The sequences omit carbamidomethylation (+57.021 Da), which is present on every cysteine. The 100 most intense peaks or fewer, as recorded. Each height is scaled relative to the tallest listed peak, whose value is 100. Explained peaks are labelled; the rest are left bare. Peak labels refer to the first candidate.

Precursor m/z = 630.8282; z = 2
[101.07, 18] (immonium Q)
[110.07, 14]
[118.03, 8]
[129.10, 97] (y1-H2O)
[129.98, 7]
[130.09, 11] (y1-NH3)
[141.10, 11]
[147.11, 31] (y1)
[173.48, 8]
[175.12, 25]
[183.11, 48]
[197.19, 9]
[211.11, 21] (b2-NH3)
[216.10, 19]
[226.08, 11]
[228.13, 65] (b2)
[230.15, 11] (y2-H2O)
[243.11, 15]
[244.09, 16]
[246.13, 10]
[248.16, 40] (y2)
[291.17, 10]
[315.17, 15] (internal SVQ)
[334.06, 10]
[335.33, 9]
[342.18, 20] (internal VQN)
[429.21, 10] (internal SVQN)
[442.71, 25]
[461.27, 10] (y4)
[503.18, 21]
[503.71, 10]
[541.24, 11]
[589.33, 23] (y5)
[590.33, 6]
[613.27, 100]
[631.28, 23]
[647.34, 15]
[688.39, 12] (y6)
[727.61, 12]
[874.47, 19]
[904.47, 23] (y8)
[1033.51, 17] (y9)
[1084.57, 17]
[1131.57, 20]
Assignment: LNEESVQNVTK, 99%
Formula: C52H89N15O21
Precursor mass error: +4.8 ppm
Share of listed intensity explained: 45%
Backbone bonds with an ion: 7 of 10
From protein: HAMP domain protein (Modular protein) (FUT82_00630, A0A0B7GU10)
Location: 694-704

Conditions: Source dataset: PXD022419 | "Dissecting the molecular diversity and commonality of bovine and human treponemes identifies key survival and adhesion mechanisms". Conditions of this sample: material: cell pellet. Digestion: trypsin. The experiment used Q Exactive as its mass spectrometer.